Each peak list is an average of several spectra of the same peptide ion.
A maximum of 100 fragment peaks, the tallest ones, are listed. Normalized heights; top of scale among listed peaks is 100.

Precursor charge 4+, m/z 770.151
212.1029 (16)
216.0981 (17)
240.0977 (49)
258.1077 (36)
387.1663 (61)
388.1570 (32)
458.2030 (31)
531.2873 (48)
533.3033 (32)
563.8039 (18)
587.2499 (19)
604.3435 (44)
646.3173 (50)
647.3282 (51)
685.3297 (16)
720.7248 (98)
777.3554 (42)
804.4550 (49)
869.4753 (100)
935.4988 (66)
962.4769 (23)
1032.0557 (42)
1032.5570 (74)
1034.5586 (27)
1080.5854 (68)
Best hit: QQFAQVTN[Deamidated]PPIDPLREAHVMSLATSIGR [good]
Source protein: Glutamate synthase [NADPH] large chain (gltB, P09831) | Residues: 508-535 | Residues whose order the peaks leave open: Q1-N8, P10-D12, P13-H18, S21-L22, T24-R28
Peak labels:
b2-NH3	240.0977
b3-NH3	387.1663
b4-NH3	458.2030
y5	533.3033
y6	604.3435
b6-NH3	685.3297
y20^3	720.7248
y8	804.4550
y16^2	869.4753
y9	935.4988
y19^2	1032.0557
y19^2 13C	1032.5570
y10	1034.5586
y20^2	1080.5854

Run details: Organism: Escherichia coli. The fragments were produced by HCD.